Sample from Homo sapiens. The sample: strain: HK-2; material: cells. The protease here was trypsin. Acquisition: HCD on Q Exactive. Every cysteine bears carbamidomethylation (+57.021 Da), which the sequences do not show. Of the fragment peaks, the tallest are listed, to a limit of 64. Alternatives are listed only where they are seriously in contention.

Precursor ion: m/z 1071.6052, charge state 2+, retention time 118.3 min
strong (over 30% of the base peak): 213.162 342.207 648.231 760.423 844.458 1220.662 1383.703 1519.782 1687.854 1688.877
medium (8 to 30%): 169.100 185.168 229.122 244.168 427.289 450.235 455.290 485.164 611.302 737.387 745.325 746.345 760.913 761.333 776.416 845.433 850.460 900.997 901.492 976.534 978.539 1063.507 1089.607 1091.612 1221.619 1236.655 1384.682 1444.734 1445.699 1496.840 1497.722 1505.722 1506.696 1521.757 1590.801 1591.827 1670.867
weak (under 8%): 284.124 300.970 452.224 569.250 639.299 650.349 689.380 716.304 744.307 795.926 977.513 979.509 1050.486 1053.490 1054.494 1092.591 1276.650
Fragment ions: 185.168 is a2, 213.162 is b2, 244.168 is y2, 284.124 is internal-PAD, 342.207 is b3, 455.290 is b4, 689.380 is y6, 760.423 is y14++, 776.416 is y7, 795.926 is y15++, 844.458 is y16++, 900.997 is y17++, 901.492 is y17++ 13C, 976.534 is y9, 1089.607 is y10, 1519.782 is y14, 1670.867 is y16-NH3
Putative peptide: IVELPAPADFLSLSSETKPK
How sure: 99%
PTMs: none | Molecular formula: C98H160N22O31 | Calculated mass: 2141.1620 Da | Error: +15.8 ppm | Intensity explained: 34% | Bond coverage: 10 of 19 | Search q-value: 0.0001 | Species: Homo sapiens | Observed mass: 2141.196 Da